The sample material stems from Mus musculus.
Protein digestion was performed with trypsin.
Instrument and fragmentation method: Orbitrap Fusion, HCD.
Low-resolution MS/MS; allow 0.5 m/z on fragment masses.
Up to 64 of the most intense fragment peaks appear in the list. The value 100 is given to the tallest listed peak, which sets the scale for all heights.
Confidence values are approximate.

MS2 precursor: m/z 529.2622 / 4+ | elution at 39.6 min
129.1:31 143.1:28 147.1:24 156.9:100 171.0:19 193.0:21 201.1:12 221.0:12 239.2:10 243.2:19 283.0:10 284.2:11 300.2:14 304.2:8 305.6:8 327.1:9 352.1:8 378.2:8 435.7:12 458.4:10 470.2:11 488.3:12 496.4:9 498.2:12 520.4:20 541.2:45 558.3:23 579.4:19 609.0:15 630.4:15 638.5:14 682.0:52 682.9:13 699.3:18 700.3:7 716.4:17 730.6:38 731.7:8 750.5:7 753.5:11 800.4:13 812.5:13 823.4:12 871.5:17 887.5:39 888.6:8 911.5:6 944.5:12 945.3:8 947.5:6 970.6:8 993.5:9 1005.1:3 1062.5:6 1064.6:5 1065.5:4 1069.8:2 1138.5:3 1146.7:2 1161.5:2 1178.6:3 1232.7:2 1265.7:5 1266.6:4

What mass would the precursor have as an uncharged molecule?
2113.020 Da, obtained as 4 × (m/z − 1.00728).

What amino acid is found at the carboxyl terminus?
It is lysine (K).

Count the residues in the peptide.
Number of residues: 18.

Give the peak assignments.
147.1 (y1 +K), 579.4 (y4 +FER), 823.4 (y6 +ED), 1064.6 (y9 +AGL), 1265.7 (y11 +SN), 682.0 (y12^2 +P), 730.6 (y13^2 +P), 558.3 (b4), 129.1 (y1-18), 541.2 (b4-17), 993.5 (y8 or y17^2), 1065.5 (y9 M+1), 1266.6 (y11 M+1)

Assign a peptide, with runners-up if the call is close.
1. KWENPPPSNAGLEDFERK (prob. 99%)

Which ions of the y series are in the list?
y1, y4, y6, y9, y11, y12 and y13.

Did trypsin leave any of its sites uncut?
2 in total, after K1 and R17.